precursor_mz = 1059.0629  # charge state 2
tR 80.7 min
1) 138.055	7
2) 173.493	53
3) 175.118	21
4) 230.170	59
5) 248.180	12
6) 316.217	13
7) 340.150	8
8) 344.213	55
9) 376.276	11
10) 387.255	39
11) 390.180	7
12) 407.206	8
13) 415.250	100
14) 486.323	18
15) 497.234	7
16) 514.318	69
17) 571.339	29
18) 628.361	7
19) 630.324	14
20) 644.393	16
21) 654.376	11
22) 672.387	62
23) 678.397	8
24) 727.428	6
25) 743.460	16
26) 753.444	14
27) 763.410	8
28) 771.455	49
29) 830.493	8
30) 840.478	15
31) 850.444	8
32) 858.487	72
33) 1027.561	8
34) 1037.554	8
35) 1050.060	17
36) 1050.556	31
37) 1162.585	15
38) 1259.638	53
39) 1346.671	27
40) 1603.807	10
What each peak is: 175.118 y1, 407.206 y3, 763.410 y7, 850.444 y8, 1162.585 y11, 1259.638 y12, 630.324 y12(2+), 1346.671 y13, 1603.807 y16, 344.213 b1, 415.250 b2, 514.318 b3, 571.339 b4, 672.387 b5, 771.455 b6, 858.487 b7, 390.180 y3-NH3, 654.376 b5-H2O, 753.444 b6-H2O, 840.478 b7-H2O, 316.217 a1, 387.255 a2, 486.323 a3, 644.393 a5, 743.460 a6, 830.493 a7, 1050.060 p-H2O(2+), 1050.556 p-NH3(2+), 497.234 internal-PPSQS, 230.170 tag ion
Interpretation: (+229.16)-NAVGTVSPPSQSSGVIMTR (near certain)
Theoretical neutral mass: 2116.1149 Da
Mass error: -1.7 ppm
Share of listed intensity explained: 87%
Bond coverage: 12 of 18

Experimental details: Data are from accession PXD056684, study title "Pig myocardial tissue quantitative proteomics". Sample: Sus scrofa domesticus. Conditions of this sample: strain: Large White; material: myocardial tissue. Digested with trypsin. The spectra come from Orbitrap Fusion, and fragmentation was by HCD.